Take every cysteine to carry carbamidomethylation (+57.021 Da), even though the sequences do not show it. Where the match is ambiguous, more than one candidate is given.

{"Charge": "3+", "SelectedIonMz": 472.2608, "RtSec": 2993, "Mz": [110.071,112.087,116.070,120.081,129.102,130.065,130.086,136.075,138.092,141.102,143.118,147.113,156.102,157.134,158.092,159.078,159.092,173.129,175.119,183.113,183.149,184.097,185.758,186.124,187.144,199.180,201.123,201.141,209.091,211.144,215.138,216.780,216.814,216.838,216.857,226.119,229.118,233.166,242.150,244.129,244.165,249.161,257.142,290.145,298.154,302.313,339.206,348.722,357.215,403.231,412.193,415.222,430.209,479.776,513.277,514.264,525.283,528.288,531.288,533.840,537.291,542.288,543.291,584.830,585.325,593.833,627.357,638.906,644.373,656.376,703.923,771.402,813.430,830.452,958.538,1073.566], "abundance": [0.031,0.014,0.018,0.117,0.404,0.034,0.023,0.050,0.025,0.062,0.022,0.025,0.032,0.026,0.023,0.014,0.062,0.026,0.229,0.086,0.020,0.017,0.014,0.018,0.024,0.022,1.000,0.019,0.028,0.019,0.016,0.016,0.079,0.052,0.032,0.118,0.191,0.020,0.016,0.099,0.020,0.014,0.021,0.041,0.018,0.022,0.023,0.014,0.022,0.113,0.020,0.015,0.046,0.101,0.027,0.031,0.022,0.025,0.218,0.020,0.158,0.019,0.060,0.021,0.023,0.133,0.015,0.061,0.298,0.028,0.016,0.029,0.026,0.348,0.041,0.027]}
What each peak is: 175.119 [y1], 290.145 [y2], 403.231 [y3], 531.288 [y4], 644.373 [y5], 830.452 [y6], 958.538 [y7], 479.776 [y7^2], 1073.566 [y8], 537.291 [y8^2], 593.833 [y9^2], 229.118 [b2], 585.325 [b5], 771.402 [b6], 158.092 [y1-NH3], 513.277 [y4-H2O], 514.264 [y4-NH3], 257.142 [y4-H2O^2], 813.430 [y6-NH3], 528.288 [y8-H2O^2], 584.830 [y9-H2O^2], 201.123 [a2], 242.150 [internal LQ], 244.129 [internal DK], 357.215 [internal IDK], 430.209 [internal DKW], 543.291 [internal IDKW], 112.087 [imm R-NH3], 159.092 [imm W]
Candidate: DLIDKWLQLDR, 99%
Calculated monoisotopic mass: 1413.7616 Da
Intensity explained: 65%
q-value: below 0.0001

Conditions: Source organism: Giardia duodenalis assemblage B. Recorded for this sample: strain: WBC6; material: trophozoites; genotype: wild type (untransfected); medium: modified TYI-S-33. The digesting enzyme was trypsin. Mass spectrometer Q Exactive HF, fragmentation HCD.